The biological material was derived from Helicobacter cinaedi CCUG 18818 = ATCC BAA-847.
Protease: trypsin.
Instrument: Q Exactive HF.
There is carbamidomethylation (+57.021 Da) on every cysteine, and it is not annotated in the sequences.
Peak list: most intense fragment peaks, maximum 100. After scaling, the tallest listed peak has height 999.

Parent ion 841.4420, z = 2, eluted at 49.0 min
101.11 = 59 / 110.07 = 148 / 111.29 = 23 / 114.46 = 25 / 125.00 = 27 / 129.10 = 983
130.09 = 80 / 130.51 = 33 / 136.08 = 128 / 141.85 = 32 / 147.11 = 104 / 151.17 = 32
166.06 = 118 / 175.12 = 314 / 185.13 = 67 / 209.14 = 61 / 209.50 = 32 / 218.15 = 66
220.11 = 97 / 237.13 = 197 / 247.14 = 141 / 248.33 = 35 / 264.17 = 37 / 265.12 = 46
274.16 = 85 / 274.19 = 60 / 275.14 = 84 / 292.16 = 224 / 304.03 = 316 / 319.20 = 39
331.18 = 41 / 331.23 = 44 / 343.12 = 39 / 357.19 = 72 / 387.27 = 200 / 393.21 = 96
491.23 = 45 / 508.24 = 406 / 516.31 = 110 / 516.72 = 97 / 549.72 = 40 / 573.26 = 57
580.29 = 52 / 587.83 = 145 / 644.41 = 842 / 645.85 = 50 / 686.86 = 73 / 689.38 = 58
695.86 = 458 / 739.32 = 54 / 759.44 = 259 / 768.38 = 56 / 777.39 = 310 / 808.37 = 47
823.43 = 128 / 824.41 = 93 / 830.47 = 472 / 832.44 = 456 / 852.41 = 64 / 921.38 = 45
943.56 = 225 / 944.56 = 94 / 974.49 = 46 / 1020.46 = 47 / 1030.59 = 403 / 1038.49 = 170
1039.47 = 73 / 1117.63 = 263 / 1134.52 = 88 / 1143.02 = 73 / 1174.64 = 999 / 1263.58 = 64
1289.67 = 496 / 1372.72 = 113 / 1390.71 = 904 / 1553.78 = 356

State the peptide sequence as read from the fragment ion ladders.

The precursor has m/z 841.4420 and charge 2+, which gives a neutral mass of 1680.869 Da.

Here is the y series, read from the C-terminus and starting from water plus a proton (19.018):
y1 175.12: +156.10 = R
y2 274.19: +99.07 = V
y3 387.27: +113.08 = L/I
y4 516.31: +129.04 = E
y5 644.41: +128.10 = K
y6 759.44: +115.03 = D
y7 830.47: +71.03 = A
y8 943.56: +113.09 = L/I
y9 1030.59: +87.03 = S
y10 1117.63: +87.04 = S
y11 1174.64: +57.01 = G
y12 1289.67: +115.03 = D
y13 1390.71: +101.04 = T
y14 1553.78: +163.07 = Y
What remains between the final y ion and the whole peptide (MH+)? 128.10 = K

Reading the b ions from the N-terminus, with a proton (1.007) as the start:
b2 292.16: +291.15 = a gap (could be K + Y, in either order)
b3 393.21: +101.05 = T
b4 508.24: +115.03 = D
b(n) 739.32: +231.08 = a gap (could be A + C(+57.02), in either order)
b(n) 852.41: +113.09 = L/I

The spectrum is assigned to KYTDGSSLADKELVR, calculated mass 1680.868 Da. The ladders do not distinguish L from I.

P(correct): 99%
Interpreted peaks: a1 = 101.11; Imm-Y = 136.08; y1 = 175.12; internal-LA = 185.13; a2 = 264.17; internal-YT = 265.12; b2-H2O = 274.16; y2 = 274.19; b2-NH3 = 275.14; b2 = 292.16; y3 = 387.27; b3 = 393.21; b4 = 508.24; y4 = 516.31; y11++ = 587.83; y5 = 644.41; y13-H2O++ = 686.86; y13++ = 695.86; b7 = 739.32; y6 = 759.44; y14-H2O++ = 768.38; y14++ = 777.39; a8 = 824.41; y7 = 830.47; prec-H2O++ = 832.44; b8 = 852.41; y8 = 943.56; b10-H2O = 1020.46; y9 = 1030.59; y10 = 1117.63; y11 = 1174.64; y12 = 1289.67; y13-H2O = 1372.72; y13 = 1390.71; y14 = 1553.78